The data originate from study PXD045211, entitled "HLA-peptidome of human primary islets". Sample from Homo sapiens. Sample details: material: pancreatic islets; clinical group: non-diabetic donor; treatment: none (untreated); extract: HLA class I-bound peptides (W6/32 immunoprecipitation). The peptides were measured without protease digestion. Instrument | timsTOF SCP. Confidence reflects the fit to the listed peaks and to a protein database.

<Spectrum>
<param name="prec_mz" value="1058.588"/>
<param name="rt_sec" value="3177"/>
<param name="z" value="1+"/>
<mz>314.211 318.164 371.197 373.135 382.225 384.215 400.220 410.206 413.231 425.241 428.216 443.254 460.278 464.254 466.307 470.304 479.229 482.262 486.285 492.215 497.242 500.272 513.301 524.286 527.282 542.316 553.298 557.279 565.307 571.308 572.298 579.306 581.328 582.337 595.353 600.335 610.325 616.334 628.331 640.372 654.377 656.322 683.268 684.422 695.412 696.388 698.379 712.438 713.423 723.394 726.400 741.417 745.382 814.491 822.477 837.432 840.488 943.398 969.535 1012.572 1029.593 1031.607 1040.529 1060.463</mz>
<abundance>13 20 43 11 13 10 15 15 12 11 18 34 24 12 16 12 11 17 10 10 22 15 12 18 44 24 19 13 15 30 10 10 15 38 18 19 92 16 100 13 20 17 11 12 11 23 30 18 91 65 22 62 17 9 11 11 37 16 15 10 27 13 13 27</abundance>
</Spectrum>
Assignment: SLLEQGLVEA - 99%
Matched intensity: 48%; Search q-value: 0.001; Source protein: Histone-lysine N-methyltransferase NSD2 (NSD2, O96028); Residues: 177-186; Species: Homo sapiens; Measured neutral mass: 1057.581 Da; Order not shown by the fragments: S1-L3
Peak assignments: b3 = 314.211, y3 = 318.164, int. LEQ = 371.197, int. LEQG = 428.216, b4 = 443.254, b5-H2O = 553.298, b5 = 571.308, a6 = 600.335, b6-H2O = 610.325, y6 = 616.334, b6 = 628.331, a7 = 713.423, b7-H2O = 723.394, b7 = 741.417, y7 = 745.382, b8-H2O = 822.477, b8 = 840.488, b9 = 969.535